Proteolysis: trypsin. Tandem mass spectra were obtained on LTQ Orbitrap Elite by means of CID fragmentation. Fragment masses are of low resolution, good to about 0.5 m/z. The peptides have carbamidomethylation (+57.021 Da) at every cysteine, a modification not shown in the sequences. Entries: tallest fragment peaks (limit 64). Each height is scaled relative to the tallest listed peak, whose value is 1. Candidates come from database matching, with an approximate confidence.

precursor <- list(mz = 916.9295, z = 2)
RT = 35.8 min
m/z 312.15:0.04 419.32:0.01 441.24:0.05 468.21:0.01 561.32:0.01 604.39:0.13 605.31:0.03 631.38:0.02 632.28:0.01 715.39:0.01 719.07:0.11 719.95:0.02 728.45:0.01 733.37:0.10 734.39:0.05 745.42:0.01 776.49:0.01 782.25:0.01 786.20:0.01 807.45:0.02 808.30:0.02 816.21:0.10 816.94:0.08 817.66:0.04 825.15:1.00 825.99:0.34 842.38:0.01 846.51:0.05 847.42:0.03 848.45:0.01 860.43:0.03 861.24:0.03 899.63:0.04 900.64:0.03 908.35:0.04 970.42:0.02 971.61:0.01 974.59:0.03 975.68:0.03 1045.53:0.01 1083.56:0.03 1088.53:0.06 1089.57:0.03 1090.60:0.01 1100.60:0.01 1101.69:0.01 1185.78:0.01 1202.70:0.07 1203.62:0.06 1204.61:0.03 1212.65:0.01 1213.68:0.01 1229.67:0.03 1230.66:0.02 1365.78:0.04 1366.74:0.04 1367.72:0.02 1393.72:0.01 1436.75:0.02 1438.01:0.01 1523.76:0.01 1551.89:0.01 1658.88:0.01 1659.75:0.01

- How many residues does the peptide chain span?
  A total of 15 residues.

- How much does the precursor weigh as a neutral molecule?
  First m/z − 1.00728, then × 2: 1831.844 Da.

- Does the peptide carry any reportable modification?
  None.

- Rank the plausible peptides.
  LAPDAYNNQIEYEHR
Estimated confidence: very high

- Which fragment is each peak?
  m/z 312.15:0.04 [y(2)] 419.32:0.01 [?] 441.24:0.05 [y(3)] 468.21:0.01 [?] 561.32:0.01 [?] 604.39:0.13 [y(4)] 605.31:0.03 [y(4)+i] 631.38:0.02 [?] 632.28:0.01 [?] 715.39:0.01 [?] 719.07:0.11 [y(11)^2] 719.95:0.02 [?] 728.45:0.01 [?] 733.37:0.10 [y(5)] 734.39:0.05 [y(5)+i] 745.42:0.01 [?] 776.49:0.01 [?] 782.25:0.01 [?] 786.20:0.01 [?] 807.45:0.02 [?] 808.30:0.02 [?] 816.21:0.10 [y(13)-H2O^2] 816.94:0.08 [?] 817.66:0.04 [?] 825.15:1.00 [y(13)^2] 825.99:0.34 [?] 842.38:0.01 [?] 846.51:0.05 [y(6)] 847.42:0.03 [y(6)+i] 848.45:0.01 [?] 860.43:0.03 [y(14)^2] 861.24:0.03 [?] 899.63:0.04 [?] 900.64:0.03 [?] 908.35:0.04 [?] 970.42:0.02 [?] 971.61:0.01 [?] 974.59:0.03 [y(7)] 975.68:0.03 [?] 1045.53:0.01 [?] 1083.56:0.03 [b(10)-NH3] 1088.53:0.06 [y(8)] 1089.57:0.03 [y(8)+i] 1090.60:0.01 [?] 1100.60:0.01 [?] 1101.69:0.01 [?] 1185.78:0.01 [?] 1202.70:0.07 [y(9)] 1203.62:0.06 [y(9)+i] 1204.61:0.03 [?] 1212.65:0.01 [?] 1213.68:0.01 [?] 1229.67:0.03 [b(11)] 1230.66:0.02 [b(11)+i] 1365.78:0.04 [y(10)] 1366.74:0.04 [y(10)+i] 1367.72:0.02 [?] 1393.72:0.01 [?] 1436.75:0.02 [?] 1438.01:0.01 [?] 1523.76:0.01 [?] 1551.89:0.01 [?] 1658.88:0.01 [?] 1659.75:0.01 [?]

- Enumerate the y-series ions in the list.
  y2, y3, y4, y5, y6, y7, y8, y9, y10, y11, y13 and y14.

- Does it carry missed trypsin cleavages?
  None present.

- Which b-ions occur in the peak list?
  b11.

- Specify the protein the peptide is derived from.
  Methylcytosine dioxygenase TET2 (TET2, Q6N021), residues 1340 to 1354.